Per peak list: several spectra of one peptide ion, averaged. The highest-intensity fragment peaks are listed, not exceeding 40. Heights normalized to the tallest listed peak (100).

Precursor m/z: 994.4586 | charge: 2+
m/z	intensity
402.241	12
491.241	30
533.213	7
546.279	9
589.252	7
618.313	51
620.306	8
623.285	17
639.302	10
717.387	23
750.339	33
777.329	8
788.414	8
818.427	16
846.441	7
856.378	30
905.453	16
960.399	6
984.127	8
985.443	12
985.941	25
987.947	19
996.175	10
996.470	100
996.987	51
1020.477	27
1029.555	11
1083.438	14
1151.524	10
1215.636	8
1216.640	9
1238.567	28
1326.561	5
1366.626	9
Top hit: YIVDMQSMDSTVSEINR
Confidence: 99%
Order not fixed by the main ion series: Y1-I2, V3-D4, S13-E14, I15-R17
Peak identities: 402.241 y3+; 491.241 b4+; 618.313 y5+; 717.387 y6+; 750.339 b6+; 818.427 y7+; 856.378 y15++; 905.453 y8+; 985.443 prec-H2O++; 985.941 prec-NH3++; 1020.477 y9+; 1083.438 b9+; 1151.524 y10+; 1238.567 y11+; 1366.626 y12+

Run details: Origin (species): Zea mays. Which fragmentation method? CID.